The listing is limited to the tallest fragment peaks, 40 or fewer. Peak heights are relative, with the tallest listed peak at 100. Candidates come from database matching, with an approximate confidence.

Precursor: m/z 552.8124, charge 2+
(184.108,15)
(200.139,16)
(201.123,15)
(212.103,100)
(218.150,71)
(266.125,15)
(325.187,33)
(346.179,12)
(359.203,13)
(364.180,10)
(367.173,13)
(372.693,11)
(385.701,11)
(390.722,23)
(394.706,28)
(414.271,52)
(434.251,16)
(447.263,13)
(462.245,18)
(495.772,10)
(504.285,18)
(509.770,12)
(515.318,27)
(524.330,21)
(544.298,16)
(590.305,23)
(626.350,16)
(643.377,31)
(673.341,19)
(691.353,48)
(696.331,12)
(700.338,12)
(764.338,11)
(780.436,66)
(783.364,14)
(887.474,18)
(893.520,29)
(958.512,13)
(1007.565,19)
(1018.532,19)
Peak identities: 212.103 b(2), 218.150 y(2), 780.436 y(7), 414.271 y(4), 691.353 b(6), 325.187 b(3), 643.377 y(6), 893.520 y(8), 394.706 b(7)(2+), 515.318 y(5), 590.305 b(5), 390.722 y(7)(2+), 673.341 b(6)-18, 1007.565 y(9), 462.245 b(4), 504.285 y(9)(2+), 887.474 b(8), 626.350 y(6)-17, 434.251 a(4), 544.298 prec-17(2+), 200.139 y(2)-18, 201.123 y(2)-17, 266.125 int HQ, 184.108 a(2), 447.263 y(8)(2+), 367.173 int HQT, 958.512 b(9), 346.179 b(6)(2+), 385.701 b(7)-18(2+), 495.772 y(9)-17(2+)
Best candidate: PNLHQTPVAK
Conf.: 0.99
PTMs: none | Elemental formula: C49H81N15O14 | Monoisotopic mass: 1103.6087 Da | Matched intensity: 86% | Protein: Bacteriochlorophyllide d C-20 methyltransferase (bchU, Q8KGE0) | Residues: 97-106 | Termini: one end was not made by the enzyme | Order taken from the database: none

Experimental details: The sample is from Chlorobaculum tepidum TLS. Sample conditions: material: whole cell lysate; time: 40 hours post incubation. Proteolysis was carried out with trypsin. Peptides were fragmented with HCD.